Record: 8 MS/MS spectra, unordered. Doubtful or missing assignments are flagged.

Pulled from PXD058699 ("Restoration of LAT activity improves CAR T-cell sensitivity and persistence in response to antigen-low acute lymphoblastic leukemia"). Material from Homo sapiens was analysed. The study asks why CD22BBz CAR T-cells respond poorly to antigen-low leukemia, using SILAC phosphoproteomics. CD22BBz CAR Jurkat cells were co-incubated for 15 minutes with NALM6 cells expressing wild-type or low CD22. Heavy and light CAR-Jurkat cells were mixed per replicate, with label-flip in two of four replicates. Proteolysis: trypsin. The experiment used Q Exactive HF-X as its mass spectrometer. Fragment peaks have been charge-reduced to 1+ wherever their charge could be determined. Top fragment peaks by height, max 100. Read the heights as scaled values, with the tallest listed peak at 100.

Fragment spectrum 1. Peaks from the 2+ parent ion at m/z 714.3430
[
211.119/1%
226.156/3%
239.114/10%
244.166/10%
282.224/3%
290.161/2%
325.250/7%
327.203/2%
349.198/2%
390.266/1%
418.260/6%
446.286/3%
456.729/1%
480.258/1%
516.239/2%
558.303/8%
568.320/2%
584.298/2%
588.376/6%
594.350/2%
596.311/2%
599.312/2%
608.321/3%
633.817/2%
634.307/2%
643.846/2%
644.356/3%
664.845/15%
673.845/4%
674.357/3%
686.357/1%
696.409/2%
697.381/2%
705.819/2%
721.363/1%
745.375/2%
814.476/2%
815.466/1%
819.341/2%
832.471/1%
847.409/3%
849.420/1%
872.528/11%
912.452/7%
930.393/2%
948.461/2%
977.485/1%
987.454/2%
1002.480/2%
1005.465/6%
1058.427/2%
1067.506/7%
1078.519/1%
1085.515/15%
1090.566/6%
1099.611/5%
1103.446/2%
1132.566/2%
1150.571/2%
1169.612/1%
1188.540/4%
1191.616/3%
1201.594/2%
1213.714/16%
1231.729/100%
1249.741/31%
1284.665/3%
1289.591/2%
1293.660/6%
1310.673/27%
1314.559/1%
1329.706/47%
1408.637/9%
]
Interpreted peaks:
912.452,b7
325.250,b2
588.376,b5-H3PO4
418.260,y4-H3PO4
1005.465,y9-H3PO4
644.356,y6-H3PO4
814.476,b7-H3PO4
584.298,y10-H3PO4²⁺
1103.446,y9
516.239,y4
1078.519,b9-H3PO4
686.357,b5
456.729,b7²⁺
815.466,b7-H3PO4 isotope
Putative peptide: R(+6)R(+6)PPS(ph)PEPS(ph)TK(+4)
Estimated probability: 0.55
Alternatives: R(+6)R(+6)PPS(ph)PEPST(ph)K(+4) (0.35)
Measured neutral mass: 1426.671 Da

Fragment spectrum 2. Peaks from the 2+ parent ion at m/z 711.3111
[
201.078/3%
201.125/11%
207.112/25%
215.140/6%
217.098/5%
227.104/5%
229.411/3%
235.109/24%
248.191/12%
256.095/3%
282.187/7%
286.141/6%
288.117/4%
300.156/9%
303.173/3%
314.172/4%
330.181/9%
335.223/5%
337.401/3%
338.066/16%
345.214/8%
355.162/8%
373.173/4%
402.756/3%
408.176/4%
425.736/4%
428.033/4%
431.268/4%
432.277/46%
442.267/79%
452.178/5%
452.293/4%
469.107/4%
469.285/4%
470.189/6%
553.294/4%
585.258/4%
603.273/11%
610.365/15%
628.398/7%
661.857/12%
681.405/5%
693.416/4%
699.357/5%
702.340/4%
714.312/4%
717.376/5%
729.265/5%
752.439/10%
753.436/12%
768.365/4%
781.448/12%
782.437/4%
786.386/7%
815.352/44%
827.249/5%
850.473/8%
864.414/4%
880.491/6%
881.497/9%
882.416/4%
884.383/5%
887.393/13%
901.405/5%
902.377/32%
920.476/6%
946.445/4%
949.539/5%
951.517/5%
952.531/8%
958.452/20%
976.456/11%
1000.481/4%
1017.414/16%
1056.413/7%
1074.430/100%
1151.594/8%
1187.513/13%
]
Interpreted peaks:
1074.430,y10
815.352,y7
902.377,y8
207.112,a2
235.109,b2
1017.414,y9
1187.513,y11
248.191,y2
603.273,y5
976.456,y10-H3PO4
330.181,b3-H2O
1056.413,y10-H2O
286.141,internal-IGD
217.098,b2-H2O
717.376,y7-H3PO4
884.383,y8-H2O
408.176,y7²⁺
585.258,y5-H2O
373.173,internal-SIGD
Putative peptide: FSIGDSPDSST(ph)PK(+4)
Estimated probability: 0.65
Alternatives: FSIGDSPDS(ph)STPK(+4) (0.15); FSIGDSPDSS(ph)TPK(+4) (0.15)
Measured neutral mass: 1420.608 Da

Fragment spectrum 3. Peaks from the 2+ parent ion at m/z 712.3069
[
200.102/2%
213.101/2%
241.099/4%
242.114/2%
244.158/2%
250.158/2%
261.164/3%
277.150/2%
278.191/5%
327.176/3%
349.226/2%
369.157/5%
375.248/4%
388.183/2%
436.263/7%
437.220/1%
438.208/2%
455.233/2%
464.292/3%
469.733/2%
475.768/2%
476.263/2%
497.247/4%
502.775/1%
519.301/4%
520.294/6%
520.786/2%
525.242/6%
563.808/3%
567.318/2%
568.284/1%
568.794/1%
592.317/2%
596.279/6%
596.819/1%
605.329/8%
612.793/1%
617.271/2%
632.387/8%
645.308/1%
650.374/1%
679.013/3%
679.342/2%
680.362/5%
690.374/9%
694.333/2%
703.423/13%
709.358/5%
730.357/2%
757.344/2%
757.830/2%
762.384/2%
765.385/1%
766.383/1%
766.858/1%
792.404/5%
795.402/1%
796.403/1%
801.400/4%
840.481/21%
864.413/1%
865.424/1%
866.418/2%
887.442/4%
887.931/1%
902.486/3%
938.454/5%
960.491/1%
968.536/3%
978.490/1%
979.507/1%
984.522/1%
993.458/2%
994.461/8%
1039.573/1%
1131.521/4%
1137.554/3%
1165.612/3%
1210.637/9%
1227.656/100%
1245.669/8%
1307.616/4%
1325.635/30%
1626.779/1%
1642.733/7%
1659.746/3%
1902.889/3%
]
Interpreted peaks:
436.263,y4-H3PO4
525.242,b5
596.279,b6
792.404,b8-H3PO4
938.454,y8-H3PO4
709.358,b7
497.247,a5
801.400,y7-H3PO4
1137.554,y10-H3PO4
388.183,b4
242.114,b3-H2O
469.733,y8-H3PO4²⁺
250.158,y2-H3PO4
617.271,y5-H3PO4
730.357,y6-H3PO4
349.226,y3-H3PO4
568.284,a6
612.793,y11-H3PO4²⁺
978.490,b10-H3PO4
979.507,b10-H3PO4 isotope
Putative peptide: TSAQHALT(ph)SVS(ph)R(+6)
Estimated probability: 0.85
Alternatives: other (0.15)
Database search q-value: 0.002
Measured neutral mass: 1422.599 Da
Order taken from the database: T1-Q4, T8-R12

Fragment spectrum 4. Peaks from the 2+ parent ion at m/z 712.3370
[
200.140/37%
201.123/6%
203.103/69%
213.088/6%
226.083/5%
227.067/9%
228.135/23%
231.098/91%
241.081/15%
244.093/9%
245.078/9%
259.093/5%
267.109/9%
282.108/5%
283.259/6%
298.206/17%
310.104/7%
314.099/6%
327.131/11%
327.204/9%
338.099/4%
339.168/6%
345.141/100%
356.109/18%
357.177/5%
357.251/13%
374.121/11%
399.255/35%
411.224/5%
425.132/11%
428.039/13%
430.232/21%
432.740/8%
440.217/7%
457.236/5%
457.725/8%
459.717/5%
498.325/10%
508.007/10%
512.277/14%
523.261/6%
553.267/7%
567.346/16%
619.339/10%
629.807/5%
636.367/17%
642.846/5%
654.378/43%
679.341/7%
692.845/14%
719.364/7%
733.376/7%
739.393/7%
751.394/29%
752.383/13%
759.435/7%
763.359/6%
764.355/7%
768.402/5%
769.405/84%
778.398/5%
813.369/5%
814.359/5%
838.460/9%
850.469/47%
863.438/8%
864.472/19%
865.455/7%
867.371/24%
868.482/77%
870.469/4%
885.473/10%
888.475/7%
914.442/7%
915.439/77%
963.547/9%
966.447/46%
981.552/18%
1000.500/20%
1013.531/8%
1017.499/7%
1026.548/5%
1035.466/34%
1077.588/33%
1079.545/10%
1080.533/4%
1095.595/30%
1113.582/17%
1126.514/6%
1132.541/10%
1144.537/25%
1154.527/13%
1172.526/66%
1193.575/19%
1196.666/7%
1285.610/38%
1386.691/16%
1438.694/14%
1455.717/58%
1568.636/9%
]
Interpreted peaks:
345.141,b3
231.098,b2
769.405,y7-H3PO4
203.103,a2
966.447,y8
654.378,y6-H3PO4
399.255,y3
1095.595,y10-H3PO4
1193.575,y10
981.552,y9-H3PO4
298.206,y2
567.346,y5-H3PO4
327.131,b3-H2O
498.325,y4
327.204,internal-NLV
440.217,b4-H2O
339.168,internal-ENL-H2O
213.088,b2-H2O
357.177,internal-ENL
Putative peptide: TENLVDSS(ph)VTFK(+4)
Estimated probability: 0.60
Alternatives: TENLVDS(ph)SVTFK(+4) (0.40)
Measured neutral mass: 1422.659 Da

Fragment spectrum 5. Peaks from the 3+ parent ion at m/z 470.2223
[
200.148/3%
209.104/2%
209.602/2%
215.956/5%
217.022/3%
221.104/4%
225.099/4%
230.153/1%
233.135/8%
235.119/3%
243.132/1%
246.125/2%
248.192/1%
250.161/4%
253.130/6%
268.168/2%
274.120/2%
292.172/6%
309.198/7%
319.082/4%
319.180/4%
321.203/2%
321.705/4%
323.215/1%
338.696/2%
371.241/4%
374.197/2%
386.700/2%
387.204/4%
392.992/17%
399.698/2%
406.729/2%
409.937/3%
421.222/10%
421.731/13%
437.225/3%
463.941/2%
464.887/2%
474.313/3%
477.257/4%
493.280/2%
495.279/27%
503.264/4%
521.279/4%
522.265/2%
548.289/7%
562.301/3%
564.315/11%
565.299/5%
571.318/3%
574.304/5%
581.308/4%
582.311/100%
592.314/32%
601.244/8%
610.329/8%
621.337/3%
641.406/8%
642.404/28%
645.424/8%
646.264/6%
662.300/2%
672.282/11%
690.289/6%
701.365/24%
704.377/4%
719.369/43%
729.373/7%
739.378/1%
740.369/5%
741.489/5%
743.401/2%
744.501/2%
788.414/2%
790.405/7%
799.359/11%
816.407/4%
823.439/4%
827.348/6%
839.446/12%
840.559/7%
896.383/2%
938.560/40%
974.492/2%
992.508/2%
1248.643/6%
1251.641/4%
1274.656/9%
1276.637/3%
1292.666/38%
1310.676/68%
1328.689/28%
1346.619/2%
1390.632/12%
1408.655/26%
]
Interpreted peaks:
582.311,y4
719.369,y5
592.314,b6-H3PO4
495.279,y3
1408.655,p
701.365,y5-H2O
672.282,b6-H2O
799.359,a7
601.244,b5-H2O
233.135,b2-NH3
729.373,b7-H3PO4
790.405,y6
309.198,y2
292.172,y2-NH3
827.348,b7
690.289,b6
521.279,b5-H3PO4
250.161,b2
816.407,b8-H3PO4
319.180,b3-H3PO4
225.099,internal-HS
437.225,y7-H2O²⁺
274.120,internal-SW
992.508,y8
386.700,y6-H2O²⁺
246.125,internal-SW-CO
896.383,b8-H2O
974.492,y8-H2O
662.300,a6
209.104,internal-AH
Putative peptide: SR(+6)S(ph)TTAHSWQR(+6)
Estimated probability: 0.80
Alternatives: SR(+6)ST(ph)TAHSWQR(+6) (0.10); SR(+6)STT(ph)AHSWQR(+6) (0.05)
Measured neutral mass: 1407.645 Da

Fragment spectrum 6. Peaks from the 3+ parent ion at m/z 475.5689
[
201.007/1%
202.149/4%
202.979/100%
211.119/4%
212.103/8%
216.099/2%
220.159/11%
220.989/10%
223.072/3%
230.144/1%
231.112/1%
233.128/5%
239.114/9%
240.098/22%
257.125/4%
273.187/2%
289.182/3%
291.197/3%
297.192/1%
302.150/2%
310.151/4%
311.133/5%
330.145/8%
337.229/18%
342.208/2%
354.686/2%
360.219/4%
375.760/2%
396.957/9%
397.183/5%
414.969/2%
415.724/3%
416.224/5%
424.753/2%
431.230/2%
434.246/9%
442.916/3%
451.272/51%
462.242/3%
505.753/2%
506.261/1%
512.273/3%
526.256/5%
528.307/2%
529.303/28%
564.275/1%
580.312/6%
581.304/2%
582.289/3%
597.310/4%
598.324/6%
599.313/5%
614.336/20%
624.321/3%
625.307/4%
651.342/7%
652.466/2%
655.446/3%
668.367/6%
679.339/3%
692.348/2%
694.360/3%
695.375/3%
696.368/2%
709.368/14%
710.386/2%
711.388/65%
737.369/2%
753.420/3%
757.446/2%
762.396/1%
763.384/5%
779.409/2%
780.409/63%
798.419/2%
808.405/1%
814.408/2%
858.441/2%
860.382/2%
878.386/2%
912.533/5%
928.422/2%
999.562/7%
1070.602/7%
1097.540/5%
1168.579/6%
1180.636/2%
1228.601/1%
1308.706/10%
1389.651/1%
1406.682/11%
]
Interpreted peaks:
711.388,y6
780.409,y7-H3PO4
451.272,y4
529.303,b5-H2O
240.098,b2-NH3
614.336,y5
337.229,y3
220.159,internal-SK(+4)
239.114,b2-H2O
434.246,y4-NH3
1070.602,y10-H3PO4
999.562,y9-H3PO4
1168.579,y10
912.533,y8-H3PO4
1097.540,y9
397.183,b4-H2O
311.133,b3-NH3
310.151,b3-H2O
202.149,internal-SK(+4)-H2O
597.310,y5-NH3
257.125,b2
694.360,y6-NH3
291.197,internal-ASK(+4)
695.375,y6-NH3 isotope
696.368,y6-NH3 2nd isotope
878.386,y7
505.753,y8²⁺
273.187,internal-ASK(+4)-H2O
860.382,y7-H2O
506.261,y8²⁺ isotope
Putative peptide: QQASK(+4)S(ph)PYNGVR(+6)
Estimated probability: 0.95
Alternatives: none in contention
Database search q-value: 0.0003
Measured neutral mass: 1423.685 Da
Order taken from the database: G10-R12

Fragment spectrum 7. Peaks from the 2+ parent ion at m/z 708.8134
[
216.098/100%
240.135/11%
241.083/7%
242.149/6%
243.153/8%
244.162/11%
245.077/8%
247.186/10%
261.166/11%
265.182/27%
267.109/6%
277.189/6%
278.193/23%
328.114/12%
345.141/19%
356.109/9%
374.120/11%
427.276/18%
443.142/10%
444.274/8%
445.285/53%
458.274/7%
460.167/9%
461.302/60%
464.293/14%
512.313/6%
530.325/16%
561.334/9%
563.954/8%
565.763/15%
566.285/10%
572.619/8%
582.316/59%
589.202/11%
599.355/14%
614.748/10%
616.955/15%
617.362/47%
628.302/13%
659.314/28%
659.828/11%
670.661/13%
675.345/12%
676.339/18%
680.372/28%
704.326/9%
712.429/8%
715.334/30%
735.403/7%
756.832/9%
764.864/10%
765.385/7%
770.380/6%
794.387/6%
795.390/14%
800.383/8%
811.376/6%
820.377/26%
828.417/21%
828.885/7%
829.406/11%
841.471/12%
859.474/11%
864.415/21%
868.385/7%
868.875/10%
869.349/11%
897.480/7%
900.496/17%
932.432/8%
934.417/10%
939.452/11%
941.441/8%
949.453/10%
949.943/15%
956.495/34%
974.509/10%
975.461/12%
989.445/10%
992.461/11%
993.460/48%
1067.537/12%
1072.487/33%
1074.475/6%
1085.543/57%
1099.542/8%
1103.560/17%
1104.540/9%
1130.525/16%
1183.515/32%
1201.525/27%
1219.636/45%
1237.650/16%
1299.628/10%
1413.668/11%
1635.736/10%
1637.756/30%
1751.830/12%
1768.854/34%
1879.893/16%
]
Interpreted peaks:
216.098,b2
461.302,y4
617.362,y6-H3PO4
1072.487,y9
1183.515,y10-H2O
715.334,y6
1201.525,y10
265.182,y2
828.417,y7
345.141,b3
1103.560,y10-H3PO4
530.325,y5-H3PO4
628.302,y5
328.114,b3-NH3
939.452,y8-H2O
659.828,p-H3PO4²⁺
829.406,y7 isotope
374.120,internal-EDE
974.509,y9-H3PO4
443.142,b4-NH3
460.167,b4
356.109,internal-EDE-H2O
444.274,y4-NH3
Putative peptide: SQEDEISS(ph)PVNK(+4)
Estimated probability: 0.98
Alternatives: none in contention
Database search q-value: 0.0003
Measured neutral mass: 1415.612 Da
Order taken from the database: S1-Q2, P9-V10, N11-K12

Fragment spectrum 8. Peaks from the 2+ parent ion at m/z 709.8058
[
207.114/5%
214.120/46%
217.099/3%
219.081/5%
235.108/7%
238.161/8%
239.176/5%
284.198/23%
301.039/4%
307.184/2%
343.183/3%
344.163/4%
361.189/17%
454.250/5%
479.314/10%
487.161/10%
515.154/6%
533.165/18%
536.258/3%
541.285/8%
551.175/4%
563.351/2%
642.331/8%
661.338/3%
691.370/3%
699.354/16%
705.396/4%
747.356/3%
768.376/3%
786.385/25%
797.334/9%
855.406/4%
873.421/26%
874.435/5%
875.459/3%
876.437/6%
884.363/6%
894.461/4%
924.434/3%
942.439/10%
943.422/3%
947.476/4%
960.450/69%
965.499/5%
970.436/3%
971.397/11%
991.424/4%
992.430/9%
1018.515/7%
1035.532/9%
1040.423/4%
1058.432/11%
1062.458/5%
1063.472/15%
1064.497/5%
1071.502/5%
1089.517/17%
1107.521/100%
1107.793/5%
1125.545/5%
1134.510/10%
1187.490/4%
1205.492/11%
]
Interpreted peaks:
1107.521,y11-H3PO4
960.450,y10-H3PO4
214.120,b2
873.421,y9-H3PO4
786.385,y8-H3PO4
361.189,b3
699.354,y7-H3PO4
1058.432,y10
1205.492,y11
971.397,y9
797.334,y7
238.161,y2
642.331,y6-H3PO4
541.285,y5-H3PO4
235.108,internal-FS
884.363,y8
874.435,y9-H3PO4 isotope
207.114,internal-FS-CO
454.250,y4-H3PO4
1187.490,y11-H2O
344.163,b3-NH3
1040.423,y10-H2O
217.099,internal-FS-H2O
307.184,y3-H3PO4
Putative peptide: NVFSSSGTSFS(ph)GR(+6)
Estimated probability: 0.90
Alternatives: NVFSSSGTS(ph)FSGR(+6) (0.10)
Measured neutral mass: 1417.597 Da
Order taken from the database: N1-V2, G7-S11, G12-R13